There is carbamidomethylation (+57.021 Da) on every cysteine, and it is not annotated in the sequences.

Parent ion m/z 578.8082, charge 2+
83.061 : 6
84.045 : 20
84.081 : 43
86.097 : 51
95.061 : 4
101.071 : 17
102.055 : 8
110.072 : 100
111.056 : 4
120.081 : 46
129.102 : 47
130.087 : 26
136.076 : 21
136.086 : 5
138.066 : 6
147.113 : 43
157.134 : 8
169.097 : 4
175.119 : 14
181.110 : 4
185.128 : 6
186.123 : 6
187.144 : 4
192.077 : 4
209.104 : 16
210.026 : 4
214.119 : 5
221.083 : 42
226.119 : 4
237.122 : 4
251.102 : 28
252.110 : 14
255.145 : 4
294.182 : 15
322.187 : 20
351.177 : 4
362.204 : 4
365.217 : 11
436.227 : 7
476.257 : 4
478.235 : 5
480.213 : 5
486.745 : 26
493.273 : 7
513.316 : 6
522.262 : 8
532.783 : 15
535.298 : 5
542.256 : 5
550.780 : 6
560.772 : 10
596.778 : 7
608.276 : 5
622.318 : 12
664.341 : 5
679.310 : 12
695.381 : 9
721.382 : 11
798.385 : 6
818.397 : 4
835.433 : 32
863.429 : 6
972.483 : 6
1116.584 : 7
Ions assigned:
- 147.113: y1
- 294.182: y2
- 365.217: y3
- 493.273: y4
- 622.318: y5
- 721.382: y6
- 835.433: y7
- 972.483: y8
- 486.745: y8^2
- 522.262: y9^2
- 185.128: b2
- 322.187: b3
- 436.227: b4
- 535.298: b5
- 664.341: b6
- 863.429: b8
- 129.102: y1-18
- 130.087: y1-17
- 476.257: y4-17
- 818.397: y7-17
- 478.235: y8-17^2
- 157.134: a2
- 181.110: int. AH-28
- 186.123: int. NV-28
- 209.104: int. AH
- 214.119: int. NV
- 252.110: int. HN
- 351.177: int. HNV
- 84.045: Imm-E-18
- 84.081: Imm-K-17
- 86.097: Imm-L/I
- 101.071: Imm-Q
- 102.055: Imm-E
- 110.072: Imm-H
- 120.081: Imm-F
Shortlist:
1. IAHNVEQAFK (firm)
Modified residues: none; Chemical formula: C52H81N15O15; Calculated monoisotopic mass: 1155.6037 Da; Matched intensity: 72%; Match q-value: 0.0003; Organism: Plasmodium falciparum; Precursor neutral mass: 1155.602 Da

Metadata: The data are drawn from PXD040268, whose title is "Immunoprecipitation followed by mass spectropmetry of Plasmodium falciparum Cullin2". The sample was sourced from Plasmodium falciparum 3D7. The sample: material: asexual blood-stage parasites (saponin-isolated); genotype: PfCullin-2-cDDHA knock-in (HA-tagged); treatment: bait PfCullin-2-HA; extract: anti-HA immunoprecipitate. Cleavage enzyme: trypsin. The spectra come from Q Exactive HF, and fragmentation was by HCD.